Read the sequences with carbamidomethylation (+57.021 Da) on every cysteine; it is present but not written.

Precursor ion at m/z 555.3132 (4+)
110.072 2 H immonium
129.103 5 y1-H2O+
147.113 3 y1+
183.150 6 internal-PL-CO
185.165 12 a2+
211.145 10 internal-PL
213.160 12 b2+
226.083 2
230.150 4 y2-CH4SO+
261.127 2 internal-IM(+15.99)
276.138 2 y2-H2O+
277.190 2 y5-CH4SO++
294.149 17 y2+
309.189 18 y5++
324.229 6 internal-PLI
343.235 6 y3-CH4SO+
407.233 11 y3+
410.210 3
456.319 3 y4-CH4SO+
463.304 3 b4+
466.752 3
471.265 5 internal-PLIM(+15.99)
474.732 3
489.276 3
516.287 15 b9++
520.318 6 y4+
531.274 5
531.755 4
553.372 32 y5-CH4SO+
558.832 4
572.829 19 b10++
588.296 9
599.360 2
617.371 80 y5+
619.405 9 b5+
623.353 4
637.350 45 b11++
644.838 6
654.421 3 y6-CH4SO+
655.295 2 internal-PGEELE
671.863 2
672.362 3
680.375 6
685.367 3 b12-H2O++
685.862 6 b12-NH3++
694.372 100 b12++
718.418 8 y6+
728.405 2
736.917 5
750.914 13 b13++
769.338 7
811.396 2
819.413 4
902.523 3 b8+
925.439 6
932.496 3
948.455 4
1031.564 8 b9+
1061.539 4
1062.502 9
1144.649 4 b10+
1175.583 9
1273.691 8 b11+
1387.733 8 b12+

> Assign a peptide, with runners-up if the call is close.
VLLHRPGEELENLTPLIM(+15.99)K 99%